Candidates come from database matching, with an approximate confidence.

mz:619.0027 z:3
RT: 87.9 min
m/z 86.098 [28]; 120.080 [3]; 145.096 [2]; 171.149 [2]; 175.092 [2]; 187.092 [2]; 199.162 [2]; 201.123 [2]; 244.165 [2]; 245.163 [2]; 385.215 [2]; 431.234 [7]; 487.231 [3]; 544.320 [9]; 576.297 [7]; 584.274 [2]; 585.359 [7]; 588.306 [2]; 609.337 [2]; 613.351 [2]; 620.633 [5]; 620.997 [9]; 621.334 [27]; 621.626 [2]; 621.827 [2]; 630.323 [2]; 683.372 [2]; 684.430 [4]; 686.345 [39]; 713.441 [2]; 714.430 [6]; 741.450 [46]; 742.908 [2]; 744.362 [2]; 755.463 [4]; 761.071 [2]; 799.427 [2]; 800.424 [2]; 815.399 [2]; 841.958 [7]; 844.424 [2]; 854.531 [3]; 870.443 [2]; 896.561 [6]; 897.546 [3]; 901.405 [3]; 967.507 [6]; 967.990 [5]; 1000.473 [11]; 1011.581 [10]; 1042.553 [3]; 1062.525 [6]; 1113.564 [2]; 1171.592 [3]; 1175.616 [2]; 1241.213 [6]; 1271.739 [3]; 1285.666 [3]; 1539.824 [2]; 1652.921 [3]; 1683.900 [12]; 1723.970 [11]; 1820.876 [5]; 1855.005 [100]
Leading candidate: MAIMHPYGVIGVVELPK selected as M+1
Confidence: 80%
Fragment assignments: 86.098 = imm. L/I; 175.092 = a2; 244.165 = y2; 584.274 = b5; 585.359 = y5; 684.430 = y6; 741.450 = y7; 854.531 = y8; 901.405 = b8; 1000.473 = b9; 1113.564 = b10

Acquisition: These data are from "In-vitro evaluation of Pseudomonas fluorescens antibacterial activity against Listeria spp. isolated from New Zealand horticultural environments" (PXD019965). The sample comes from Pseudomonas fluorescens. Recorded for this sample: material: cells; medium: BHI broth; time: 24 h growth; extract: whole-cell lysate, tryptic digest. Enzymatic digestion was performed using trypsin. Instrument = TripleTOF 6600.